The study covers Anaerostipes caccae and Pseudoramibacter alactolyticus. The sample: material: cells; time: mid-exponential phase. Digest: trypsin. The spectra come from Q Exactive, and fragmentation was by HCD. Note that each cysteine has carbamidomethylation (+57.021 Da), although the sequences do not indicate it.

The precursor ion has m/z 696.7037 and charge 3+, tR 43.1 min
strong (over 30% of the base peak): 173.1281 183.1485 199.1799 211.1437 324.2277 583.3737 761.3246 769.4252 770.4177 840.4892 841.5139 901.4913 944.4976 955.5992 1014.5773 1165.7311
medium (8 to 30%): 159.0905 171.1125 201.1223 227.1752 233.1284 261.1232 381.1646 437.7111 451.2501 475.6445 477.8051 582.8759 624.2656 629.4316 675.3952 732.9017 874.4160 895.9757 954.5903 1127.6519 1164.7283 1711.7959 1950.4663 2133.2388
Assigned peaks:
675.3952  y6
901.4913  y8 +PE
451.2501  y8++
1014.5773  y9 +L
1127.6519  y10 +I
732.9017  y13++ +EAH
895.9757  y15++ +YY
944.4976  y16++ +P
201.1223  b2 +TV
173.1281  a2
324.2277  int(ILP)
624.2656  int(PYYEA)
761.3246  int(PYYEAH)
Proposed peptide: TVPYYEAHILPEMLAGKR
Confidence: 90%
Calculated mass: 2087.0874 Da | Intensity explained: 40% | Species: Pseudoramibacter alactolyticus | Measured neutral mass: 2087.089 Da